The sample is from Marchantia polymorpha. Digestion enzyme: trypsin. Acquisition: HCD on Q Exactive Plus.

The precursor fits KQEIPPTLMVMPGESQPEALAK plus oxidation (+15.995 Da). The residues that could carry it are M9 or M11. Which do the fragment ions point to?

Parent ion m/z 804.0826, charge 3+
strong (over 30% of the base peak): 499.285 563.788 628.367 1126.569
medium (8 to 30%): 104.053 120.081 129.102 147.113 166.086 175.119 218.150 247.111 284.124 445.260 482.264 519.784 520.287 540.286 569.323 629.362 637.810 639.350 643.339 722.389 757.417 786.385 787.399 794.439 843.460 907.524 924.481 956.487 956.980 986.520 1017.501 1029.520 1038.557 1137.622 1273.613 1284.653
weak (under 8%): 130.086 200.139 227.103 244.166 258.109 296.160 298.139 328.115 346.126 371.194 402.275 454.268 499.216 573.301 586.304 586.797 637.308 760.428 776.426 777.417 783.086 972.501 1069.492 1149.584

Assigned site M11: KQEIPPTLMVM[Oxidation]PGESQPEALAK. A fit to b9++ at 519.784, b9 at 1038.557 and y12 at 1273.613 is obtained with M11 and not with M9.

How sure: firm
Peak labels:
mz,ion
1126.569,y11
628.367,y6
499.285,b4
563.788,y11++
907.524,b8
104.053,imm M
1038.557,b9
129.102,y1-H2O
520.287,b9++ 13C
445.260,b8-H2O++
639.350,internal PPTLMV
147.113,y1
956.980,y18++ 13C
519.784,b9++
843.460,y8
540.286,internal PPTLM
1029.520,y10
1273.613,y12
1284.653,b11
924.481,y18-CH4SO++
284.124,internal PGE
218.150,y2
569.323,b10++
1137.622,b10
794.439,b7
247.111,internal VM[Oxidation]
956.487,y18++
637.810,y12++ 13C
482.264,b4-NH3
120.081,b2-H2O++
776.426,b7-H2O
454.268,b8++
298.139,internal PEA
972.501,y9
637.308,y12++
499.216,internal PGESQ
227.103,internal PE
130.086,y1-NH3
200.139,y2-H2O
371.194,internal QEI
296.160,internal PPT
258.109,internal QE
402.275,y4
777.417,b7-NH3